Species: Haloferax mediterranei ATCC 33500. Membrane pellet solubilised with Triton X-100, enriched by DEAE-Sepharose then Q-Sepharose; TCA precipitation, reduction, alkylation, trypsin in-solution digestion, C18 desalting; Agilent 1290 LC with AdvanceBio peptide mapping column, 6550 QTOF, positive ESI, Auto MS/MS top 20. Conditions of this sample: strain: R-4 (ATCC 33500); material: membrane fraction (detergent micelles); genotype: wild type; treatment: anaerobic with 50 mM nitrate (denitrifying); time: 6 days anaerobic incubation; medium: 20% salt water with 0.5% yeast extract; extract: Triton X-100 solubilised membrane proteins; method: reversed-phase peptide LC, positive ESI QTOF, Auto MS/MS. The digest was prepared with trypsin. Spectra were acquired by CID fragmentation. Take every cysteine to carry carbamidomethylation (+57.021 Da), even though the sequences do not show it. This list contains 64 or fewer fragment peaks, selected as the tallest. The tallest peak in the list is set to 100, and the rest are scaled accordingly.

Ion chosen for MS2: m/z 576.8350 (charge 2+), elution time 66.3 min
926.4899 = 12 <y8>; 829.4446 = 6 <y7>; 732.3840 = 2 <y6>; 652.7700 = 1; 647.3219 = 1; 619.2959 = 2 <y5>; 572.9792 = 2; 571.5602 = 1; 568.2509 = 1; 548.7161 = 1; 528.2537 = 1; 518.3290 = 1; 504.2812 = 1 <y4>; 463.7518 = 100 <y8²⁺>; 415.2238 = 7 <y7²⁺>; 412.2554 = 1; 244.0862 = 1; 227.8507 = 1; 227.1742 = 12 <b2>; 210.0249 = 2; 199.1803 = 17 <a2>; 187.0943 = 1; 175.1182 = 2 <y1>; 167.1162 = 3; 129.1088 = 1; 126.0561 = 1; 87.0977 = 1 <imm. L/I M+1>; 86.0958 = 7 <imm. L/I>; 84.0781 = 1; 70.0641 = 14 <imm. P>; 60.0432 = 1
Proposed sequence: LLPPLDVTER (moderate, 75%); alternatively ILPPLDVTER (very weak, 25%)
Mass alone cannot separate the I and L versions.